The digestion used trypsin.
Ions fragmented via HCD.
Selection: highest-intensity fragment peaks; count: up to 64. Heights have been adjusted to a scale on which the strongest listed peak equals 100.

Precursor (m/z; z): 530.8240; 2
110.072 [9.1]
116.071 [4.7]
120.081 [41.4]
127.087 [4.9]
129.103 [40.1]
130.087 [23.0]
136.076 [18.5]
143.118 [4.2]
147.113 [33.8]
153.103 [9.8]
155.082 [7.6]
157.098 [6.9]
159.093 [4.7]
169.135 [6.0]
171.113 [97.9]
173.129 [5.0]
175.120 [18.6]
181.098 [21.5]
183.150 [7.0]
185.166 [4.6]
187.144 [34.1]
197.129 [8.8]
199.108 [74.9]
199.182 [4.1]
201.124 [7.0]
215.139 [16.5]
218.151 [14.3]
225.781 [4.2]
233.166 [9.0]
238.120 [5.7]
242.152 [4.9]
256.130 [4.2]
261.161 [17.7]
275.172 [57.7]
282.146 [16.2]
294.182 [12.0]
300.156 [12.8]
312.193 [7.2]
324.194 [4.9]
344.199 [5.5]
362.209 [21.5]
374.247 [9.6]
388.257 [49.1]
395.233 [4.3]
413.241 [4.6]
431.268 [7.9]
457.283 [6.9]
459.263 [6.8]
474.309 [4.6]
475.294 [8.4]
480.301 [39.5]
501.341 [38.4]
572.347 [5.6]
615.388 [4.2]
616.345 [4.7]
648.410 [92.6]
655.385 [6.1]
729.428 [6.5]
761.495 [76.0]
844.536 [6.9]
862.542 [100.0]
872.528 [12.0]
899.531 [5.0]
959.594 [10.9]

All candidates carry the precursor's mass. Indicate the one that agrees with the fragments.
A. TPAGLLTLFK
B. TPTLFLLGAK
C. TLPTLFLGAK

B: TPTLFLLGAK.

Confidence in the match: 0.99
Fragment ions: 147.113 y1, 218.151 y2, 275.172 y3, 388.257 y4, 501.341 y5, 648.410 y6, 761.495 y7, 862.542 y8, 959.594 y9, 480.301 y9^2, 199.108 b2, 300.156 b3, 413.241 b4, 129.103 y1-18, 130.087 y1-17, 201.124 y2-17, 844.536 y8-18, 181.098 b2-18, 282.146 b3-18, 395.233 b4-18, 655.385 b6-18, 171.113 a2, 187.144 int TL-28, 197.129 int TL-18, 215.139 int TL, 233.166 int LF-28, 242.152 int LGA, 261.161 int LF, 294.182 int PTL-18, 312.193 int PTL, 344.199 int TLF-18, 362.209 int TLF, 374.247 int LFL, 431.268 int FLLG, 459.263 int PTLF, 475.294 int TLFL, 572.347 int PTLFL, 120.081 Imm-F